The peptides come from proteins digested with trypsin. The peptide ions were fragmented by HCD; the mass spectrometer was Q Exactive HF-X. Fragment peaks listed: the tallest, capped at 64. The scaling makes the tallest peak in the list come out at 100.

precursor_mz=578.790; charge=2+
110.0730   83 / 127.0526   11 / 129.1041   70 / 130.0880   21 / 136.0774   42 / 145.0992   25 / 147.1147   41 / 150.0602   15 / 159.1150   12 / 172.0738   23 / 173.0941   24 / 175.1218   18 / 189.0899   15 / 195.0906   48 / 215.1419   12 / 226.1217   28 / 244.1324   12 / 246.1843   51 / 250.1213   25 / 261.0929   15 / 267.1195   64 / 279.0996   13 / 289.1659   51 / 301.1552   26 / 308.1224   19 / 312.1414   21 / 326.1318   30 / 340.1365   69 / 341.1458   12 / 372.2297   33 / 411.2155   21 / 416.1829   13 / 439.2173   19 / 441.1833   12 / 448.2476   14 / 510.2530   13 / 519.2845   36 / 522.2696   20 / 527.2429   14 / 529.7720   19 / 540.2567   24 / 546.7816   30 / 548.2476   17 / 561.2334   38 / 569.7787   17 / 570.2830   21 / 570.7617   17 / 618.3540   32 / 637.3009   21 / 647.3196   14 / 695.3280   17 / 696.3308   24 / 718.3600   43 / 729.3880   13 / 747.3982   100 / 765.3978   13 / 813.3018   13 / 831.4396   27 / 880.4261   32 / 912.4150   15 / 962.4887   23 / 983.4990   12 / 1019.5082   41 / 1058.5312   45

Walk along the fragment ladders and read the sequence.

The precursor m/z of 578.790 at charge 2+ translates to a neutral mass of 1155.565 Da.

Beginning at water plus a proton (19.018), read the y ions from the C-terminus:
y1 175.1218: +156.1040 = R
y2 289.1659: +114.0441 = N
y 548.2476: +259.0817 = tentatively C(+57.02) + V, or M + Q, order unknown
y 647.3196: +99.0720 = V
y 718.3600: +71.0404 = A
y 831.4396: +113.0796 = L/I
y 962.4887: +131.0491 = M
y 1019.5082: +57.0195 = G
MH+ - last y ion: 137.06 = H

The b-ion series, read from the N-terminus, with a start of 1.007 (one proton):
b2 195.0906: +194.0833 = tentatively G + H, order unknown
b3 326.1318: +131.0412 = M
b4 439.2173: +113.0855 = L/I
b5 510.2530: +71.0357 = A

The steps fix HGMLAV[259.0817 Da]NR, where a mass stands for residues that they leave open. Each L may be isoleucine.

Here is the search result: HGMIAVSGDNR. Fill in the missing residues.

SGD accounts for the 259.0817 gap (calc. 259.080).
The whole peptide comes to 1155.545 Da, against 1155.565 measured.

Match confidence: confident
Fragment annotation:
* 110.07 = H immonium
* 175.12 = y1+
* 195.09 = b2+
* 226.12 = int. VSG-H2O
* 244.13 = int. VSG
* 289.17 = y2+
* 308.12 = b3-H2O+
* 326.13 = b3+
* 439.22 = b4+
* 510.25 = b5+
* 548.25 = y5+
* 569.78 = precursor-H2O++
* 570.28 = precursor-NH3++
* 647.32 = y6+
* 718.36 = y7+
* 831.44 = y8+
* 962.49 = y9+
* 1019.51 = y10+